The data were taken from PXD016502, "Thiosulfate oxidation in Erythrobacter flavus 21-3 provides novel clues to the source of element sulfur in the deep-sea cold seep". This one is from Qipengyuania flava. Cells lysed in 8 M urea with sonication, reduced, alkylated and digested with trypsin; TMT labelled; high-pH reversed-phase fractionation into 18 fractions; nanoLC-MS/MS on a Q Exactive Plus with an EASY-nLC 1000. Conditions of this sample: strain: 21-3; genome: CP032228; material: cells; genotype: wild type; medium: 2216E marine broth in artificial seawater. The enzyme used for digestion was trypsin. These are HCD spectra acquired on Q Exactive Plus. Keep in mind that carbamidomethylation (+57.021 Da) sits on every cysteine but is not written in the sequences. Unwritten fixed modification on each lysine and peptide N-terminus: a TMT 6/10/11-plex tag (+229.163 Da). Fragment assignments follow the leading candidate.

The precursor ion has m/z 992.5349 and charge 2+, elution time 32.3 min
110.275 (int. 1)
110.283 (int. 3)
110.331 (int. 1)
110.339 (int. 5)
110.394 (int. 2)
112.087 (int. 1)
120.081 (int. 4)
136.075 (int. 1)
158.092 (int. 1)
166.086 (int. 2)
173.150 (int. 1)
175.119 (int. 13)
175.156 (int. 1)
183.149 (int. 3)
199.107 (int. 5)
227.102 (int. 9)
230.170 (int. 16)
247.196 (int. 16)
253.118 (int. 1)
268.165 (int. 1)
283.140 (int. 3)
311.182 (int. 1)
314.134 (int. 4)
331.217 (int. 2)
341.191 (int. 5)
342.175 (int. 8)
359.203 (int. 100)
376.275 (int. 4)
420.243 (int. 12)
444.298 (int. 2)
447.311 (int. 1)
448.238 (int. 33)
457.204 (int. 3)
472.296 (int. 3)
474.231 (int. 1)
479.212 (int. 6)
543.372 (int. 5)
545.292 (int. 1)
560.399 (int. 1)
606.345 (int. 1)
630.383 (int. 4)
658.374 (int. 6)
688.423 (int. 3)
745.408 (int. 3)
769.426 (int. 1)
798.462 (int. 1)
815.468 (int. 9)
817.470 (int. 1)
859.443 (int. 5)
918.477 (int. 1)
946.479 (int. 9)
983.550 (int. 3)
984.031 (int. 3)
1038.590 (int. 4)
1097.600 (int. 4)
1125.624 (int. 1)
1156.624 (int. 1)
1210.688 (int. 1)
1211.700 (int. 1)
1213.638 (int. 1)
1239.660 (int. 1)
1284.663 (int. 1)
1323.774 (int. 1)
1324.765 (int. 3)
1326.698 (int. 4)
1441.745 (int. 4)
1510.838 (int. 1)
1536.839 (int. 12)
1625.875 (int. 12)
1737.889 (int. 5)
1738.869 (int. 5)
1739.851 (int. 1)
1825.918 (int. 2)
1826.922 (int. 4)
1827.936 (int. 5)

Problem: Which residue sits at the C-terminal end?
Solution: That is arginine (R).

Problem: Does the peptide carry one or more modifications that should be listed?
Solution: Yes, it is modified: dioxidation on W1.

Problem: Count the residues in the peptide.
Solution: 16 residues in total.

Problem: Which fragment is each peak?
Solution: 175.119 y1+ +R | 359.203 y3+ +PS | 474.231 y4+ +D | 1038.590 y10+ | 1125.624 y11+ +S | 1239.660 y12+ +N | 1326.698 y13+ +S | 1536.839 y15+ +PI | 448.238 b1+ +W[Dioxidation] | 545.292 b2+ +P | 658.374 b3+ +I | 745.408 b4+ +S | 859.443 b5+ +N | 946.479 b6+ +S | 1156.624 b8+ +PL | 1213.638 b9+ +G | 1284.663 b10+ +A | 1510.838 b12+ +LL | 1625.875 b13+ +D | 158.092 y1-NH3+ | 341.191 y3-H2O+ | 342.175 y3-NH3+ | 457.204 y4-NH3+ | 420.243 a1+ | 630.383 a3+ | 984.031 p-NH3++ | 268.165 int. PLG | 112.087 imm R-NH3 | 230.170 intact tag

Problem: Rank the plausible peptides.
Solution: W[Dioxidation]PISNSPLGALLDPSR
Conf.: 90%
Other contenders: none in contention

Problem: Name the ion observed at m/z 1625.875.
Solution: The peak at m/z 1625.875 belongs to b13+, i.e. the first 13 residues (WPISNSPLGALLD), charge 1+.

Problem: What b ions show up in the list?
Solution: b1, b2, b3, b4, b5, b6, b8, b9, b10, b12 and b13.

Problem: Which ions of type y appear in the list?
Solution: y1, y3, y4, y10, y11, y12, y13 and y15.

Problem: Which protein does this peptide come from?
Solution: Outer membrane lipoprotein carrier protein LolA (D0Y83_04185, A0A5P6N989), residues 113 to 128 (not unique: other genes encoding it, 1).